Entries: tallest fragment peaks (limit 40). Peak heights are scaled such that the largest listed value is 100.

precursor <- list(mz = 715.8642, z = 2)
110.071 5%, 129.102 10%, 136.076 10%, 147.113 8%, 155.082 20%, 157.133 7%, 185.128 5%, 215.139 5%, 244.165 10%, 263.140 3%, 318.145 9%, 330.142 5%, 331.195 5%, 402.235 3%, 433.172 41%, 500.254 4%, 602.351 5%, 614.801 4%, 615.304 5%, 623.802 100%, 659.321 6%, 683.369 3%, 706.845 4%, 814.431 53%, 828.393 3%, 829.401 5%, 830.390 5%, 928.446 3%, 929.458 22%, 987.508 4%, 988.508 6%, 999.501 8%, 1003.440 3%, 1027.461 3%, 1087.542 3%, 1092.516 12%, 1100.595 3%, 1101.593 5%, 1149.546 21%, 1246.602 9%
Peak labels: 129.102 -> y1-H2O; 136.076 -> immonium Y; 147.113 -> y1; 155.082 -> int PG; 157.133 -> a2; 185.128 -> b2; 244.165 -> y2; 318.145 -> int PGY; 331.195 -> y3; 402.235 -> y4; 433.172 -> int PGYD; 602.351 -> y6; 614.801 -> y12-H2O++; 615.304 -> y12-H2O++ 13C; 623.802 -> y12++; 659.321 -> y13++; 814.431 -> y8; 929.458 -> y9; 1092.516 -> y10; 1149.546 -> y11; 1246.602 -> y12
Call: LAPGYDPDTVASPK
P(correct): 99%
Alternative assignments: -
Chemical formula: C64H99N15O22; Calculated mass: 1429.7089 Da; Intensity explained: 82%; Protein: E3 ubiquitin-protein ligase HECTD1 (Hectd1, Q69ZR2); Protein's organism: Mus musculus; Precursor neutral mass: 1429.714 Da

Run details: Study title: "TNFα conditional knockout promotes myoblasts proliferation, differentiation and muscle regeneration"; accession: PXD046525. Sampled organism(s): Mus musculus. Recorded for this sample: material: primary myoblasts; genotype: floxed control (Tnf flox); time: 2 days differentiation; extract: cytoplasmic protein fraction. Proteins were subjected to digestion with trypsin. Spectra were recorded on Orbitrap Exploris 480 using HCD fragmentation.